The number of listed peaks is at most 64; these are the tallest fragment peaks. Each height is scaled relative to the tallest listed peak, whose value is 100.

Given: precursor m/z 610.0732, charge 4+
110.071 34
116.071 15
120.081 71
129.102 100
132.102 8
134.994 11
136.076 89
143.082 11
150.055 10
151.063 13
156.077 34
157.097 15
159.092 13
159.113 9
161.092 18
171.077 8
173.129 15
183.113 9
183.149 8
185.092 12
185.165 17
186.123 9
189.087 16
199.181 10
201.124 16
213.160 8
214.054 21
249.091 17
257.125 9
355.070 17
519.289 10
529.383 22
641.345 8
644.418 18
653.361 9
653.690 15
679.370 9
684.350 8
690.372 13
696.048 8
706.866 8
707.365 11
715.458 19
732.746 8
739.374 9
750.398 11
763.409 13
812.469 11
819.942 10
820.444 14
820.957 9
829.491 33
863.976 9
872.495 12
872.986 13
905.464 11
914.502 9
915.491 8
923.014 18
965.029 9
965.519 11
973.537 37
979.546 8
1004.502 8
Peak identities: 132.10 y1 +L, 529.38 y4 +LRK, 644.42 y5 +D, 829.49 y7 +NA, 872.50 y15 2+, 923.01 y16 2+ +T, 973.54 y17 2+ +T, 249.09 b2 +TM(ox), 812.47 y7-NH3, 863.98 y15-NH3 2+, 914.50 y16-NH3 2+, 965.03 y17-NH3 2+, 185.09 b2-CH4SO, 120.08 imm. F
Likeliest peptide: TM(ox)SGVTTCLRFPGQLNADLRKL [0.90]
Mods: oxidation on M2 | Chemical formula: C104H177N31O32S2 | Monoisotopic mass: 2436.2617 Da | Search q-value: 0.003 | Stretches of unproven order: T1-M2, S3-V5, C8-L15, N16-A17, L19-K21

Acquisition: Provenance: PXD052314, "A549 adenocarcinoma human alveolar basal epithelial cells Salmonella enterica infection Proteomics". The study covers Escherichia coli and Homo sapiens. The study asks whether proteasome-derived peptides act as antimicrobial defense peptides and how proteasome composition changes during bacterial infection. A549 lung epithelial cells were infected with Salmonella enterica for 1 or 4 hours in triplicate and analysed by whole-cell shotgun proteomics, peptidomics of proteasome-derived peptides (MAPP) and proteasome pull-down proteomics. Sample conditions: strain: A549; material: cells. The peptides were not produced by a protease digestion step. Fragmentation was carried out by HCD, with Orbitrap Exploris 480 as the instrument.